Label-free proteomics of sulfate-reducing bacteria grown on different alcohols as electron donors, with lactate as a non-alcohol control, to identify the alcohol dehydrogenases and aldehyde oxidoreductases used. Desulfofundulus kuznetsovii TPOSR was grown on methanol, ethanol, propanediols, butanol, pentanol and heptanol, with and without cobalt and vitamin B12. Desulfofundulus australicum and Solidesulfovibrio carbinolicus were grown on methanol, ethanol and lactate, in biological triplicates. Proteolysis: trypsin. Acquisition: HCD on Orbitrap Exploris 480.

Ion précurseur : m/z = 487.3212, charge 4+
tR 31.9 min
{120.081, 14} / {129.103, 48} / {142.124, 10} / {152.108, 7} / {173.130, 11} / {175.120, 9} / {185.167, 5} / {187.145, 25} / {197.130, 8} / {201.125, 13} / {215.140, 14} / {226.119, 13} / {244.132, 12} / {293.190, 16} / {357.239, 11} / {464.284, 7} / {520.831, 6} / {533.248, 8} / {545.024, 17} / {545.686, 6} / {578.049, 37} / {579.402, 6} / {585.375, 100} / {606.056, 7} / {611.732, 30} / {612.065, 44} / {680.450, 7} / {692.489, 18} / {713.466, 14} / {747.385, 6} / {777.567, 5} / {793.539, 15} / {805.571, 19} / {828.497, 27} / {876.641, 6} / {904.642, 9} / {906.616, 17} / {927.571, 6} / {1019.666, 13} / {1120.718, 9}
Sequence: LTVIRPLLLVDKPTIVR (confidence 99%)
PTMs: none; Matched intensity: 68%; Protein: tRNA 2-thiocytidine biosynthesis protein TtcA (C3Y92_11485, A0A4P6HRA6); Stretches of unproven order: I4-P6, P13-V16
Annotation: internal-TV-CO 173.130, y1 175.120, a2 187.145, b2-H2O 197.130, internal-TV 201.125, b2 215.140, internal-DK 244.132, y5 2+ 293.190, y6 2+ 357.239, y8 2+ 464.284, y9 2+ 520.831, y14 3+ 545.024, y15 3+ 578.049, y5 585.375, y16 3+ 611.732, y16 3+ M+1 612.065, b6 680.450, y6 713.466, b7 793.539, y7 828.497, b8 906.616, y8 927.571